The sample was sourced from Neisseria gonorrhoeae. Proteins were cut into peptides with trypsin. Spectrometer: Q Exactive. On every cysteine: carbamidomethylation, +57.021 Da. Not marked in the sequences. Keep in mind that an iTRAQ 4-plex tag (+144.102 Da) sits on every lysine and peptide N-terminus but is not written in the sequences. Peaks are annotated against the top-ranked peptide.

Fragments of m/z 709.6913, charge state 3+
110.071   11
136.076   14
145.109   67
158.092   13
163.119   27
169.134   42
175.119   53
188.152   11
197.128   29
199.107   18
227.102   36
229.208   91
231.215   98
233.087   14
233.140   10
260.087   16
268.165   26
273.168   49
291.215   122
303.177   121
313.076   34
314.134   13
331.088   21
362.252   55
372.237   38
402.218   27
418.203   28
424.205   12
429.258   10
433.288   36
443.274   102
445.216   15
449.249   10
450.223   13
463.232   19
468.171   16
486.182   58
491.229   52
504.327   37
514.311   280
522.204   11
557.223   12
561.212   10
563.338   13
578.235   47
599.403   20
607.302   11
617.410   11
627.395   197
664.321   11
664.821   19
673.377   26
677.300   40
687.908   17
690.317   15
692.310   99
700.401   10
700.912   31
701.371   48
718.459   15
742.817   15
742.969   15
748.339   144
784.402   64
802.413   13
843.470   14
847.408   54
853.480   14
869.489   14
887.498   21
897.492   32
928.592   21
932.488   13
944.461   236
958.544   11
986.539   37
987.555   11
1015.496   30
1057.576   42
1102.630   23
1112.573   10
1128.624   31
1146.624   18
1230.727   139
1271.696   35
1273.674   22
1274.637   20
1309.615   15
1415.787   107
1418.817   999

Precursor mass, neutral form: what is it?
Take the m/z, subtract 1.00728, multiply what remains by 3, and you get 2126.052 Da.

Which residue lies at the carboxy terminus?
R, that is, arginine.

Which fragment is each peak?
y1 +R: 175.119
y3 +GA: 303.177
y4 +N[+0.9840]: 418.203
y5 +C: 578.235
y6 +V: 677.300
y7 +A: 748.339
y8 +V: 847.408
y8++: 424.205
y9 +P: 944.461
y10 +A: 1015.496
b1 +Q: 273.168
b2 +V: 372.237
b3 +A: 443.274
b4 +A: 514.311
b5 +L: 627.395
b7 +PE: 853.480
b10 +SGD: 1112.573
y1-NH3: 158.092
y5-NH3: 561.212
a5: 599.403
internal SGD: 260.087
internal APV: 268.165
internal PES: 314.134
internal PESGD: 486.182
internal PESGDA: 557.223
tag ion: 145.109

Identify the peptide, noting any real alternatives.
* QVAALPESGDAPVAVCN[+0.9840]GAR	0.99